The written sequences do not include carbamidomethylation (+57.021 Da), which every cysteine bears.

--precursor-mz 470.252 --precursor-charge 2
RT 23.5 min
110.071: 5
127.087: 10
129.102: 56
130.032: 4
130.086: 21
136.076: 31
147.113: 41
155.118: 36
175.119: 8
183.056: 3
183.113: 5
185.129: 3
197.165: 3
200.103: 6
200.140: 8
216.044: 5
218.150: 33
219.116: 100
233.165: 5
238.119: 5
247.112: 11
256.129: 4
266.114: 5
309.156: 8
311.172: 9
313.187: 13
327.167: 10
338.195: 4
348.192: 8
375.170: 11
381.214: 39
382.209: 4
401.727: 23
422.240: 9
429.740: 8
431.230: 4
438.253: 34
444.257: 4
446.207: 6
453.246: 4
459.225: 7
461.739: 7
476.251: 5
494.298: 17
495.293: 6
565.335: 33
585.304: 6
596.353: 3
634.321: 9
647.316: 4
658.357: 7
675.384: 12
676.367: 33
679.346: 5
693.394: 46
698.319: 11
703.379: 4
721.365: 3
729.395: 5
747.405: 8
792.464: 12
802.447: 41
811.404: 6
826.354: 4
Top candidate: M(ox)VQALYAK, 99%
Mods: oxidation on M1 | Molecular formula: C42H70N10O12S | Explained intensity: 68% | Backbone bonds with an ion: 7 of 7 | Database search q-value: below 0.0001 | Protein: TraT complement resistance protein (SMUL_0356, A0AA86ALC8) | Observed mass: 938.489 Da
Labelled peaks: 219.116: a2, 129.102: y1-H2O, 693.394: y6, 147.113: y1, 381.214: y3, 438.253: precursor-CH4SO²⁺, 218.150: y2, 676.367: y6-NH3, 565.335: y5, 136.076: imm. Y, 130.086: y1-NH3, 494.298: y4, 313.187: internal QAL, 792.464: y7, 247.112: b2, 375.170: b3, 311.172: b3-CH4SO, 348.192: internal ALY, 200.140: y2-H2O, 658.357: b6-CH4SO, 461.739: precursor-NH3²⁺, 446.207: b4, 200.103: internal QA, 495.293: b5-CH4SO, 183.113: b2-CH4SO, 729.395: b7-CH4SO, 476.251: internal QALY, 382.209: b4-CH4SO, 185.129: internal AL

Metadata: Organisms in this study: Sulfurospirillum multivorans and Sulfurospirillum cavolei NBRC 109482. Protease: trypsin. Note that the data were acquired on Orbitrap Fusion with HCD fragmentation.